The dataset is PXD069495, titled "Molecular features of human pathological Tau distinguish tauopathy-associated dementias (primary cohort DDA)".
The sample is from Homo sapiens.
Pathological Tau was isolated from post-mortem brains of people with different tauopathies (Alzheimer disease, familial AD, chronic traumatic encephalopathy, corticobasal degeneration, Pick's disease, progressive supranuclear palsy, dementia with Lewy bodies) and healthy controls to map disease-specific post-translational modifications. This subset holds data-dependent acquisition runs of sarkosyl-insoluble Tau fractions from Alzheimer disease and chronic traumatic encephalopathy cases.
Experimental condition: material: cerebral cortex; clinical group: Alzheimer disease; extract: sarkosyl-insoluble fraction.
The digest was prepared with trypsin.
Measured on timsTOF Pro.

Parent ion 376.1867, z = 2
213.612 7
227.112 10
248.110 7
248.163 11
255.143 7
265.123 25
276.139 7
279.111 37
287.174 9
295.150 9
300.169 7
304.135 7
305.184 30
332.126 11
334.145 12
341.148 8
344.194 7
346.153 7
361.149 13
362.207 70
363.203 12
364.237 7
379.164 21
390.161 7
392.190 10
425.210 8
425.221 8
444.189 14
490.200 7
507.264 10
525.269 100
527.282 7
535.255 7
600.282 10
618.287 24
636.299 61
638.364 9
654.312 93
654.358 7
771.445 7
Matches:
#1 PEYGGTK (0.98)
Mass error: +5.4 ppm
Explained intensity: 57%
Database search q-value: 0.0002
Protein: 10 kDa heat shock protein, mitochondrial (HSPE1, P61604)
Position in protein: 74-80
Peptide ends: one end was not made by the enzyme
Interpreted peaks:
525.269 → y5
654.312 → y6
362.207 → y4
636.299 → y6-H2O
305.184 → y3
379.164 → int. YGGT
248.163 → y2
507.264 → y5-H2O
287.174 → y3-H2O
344.194 → y4-H2O
390.161 → b3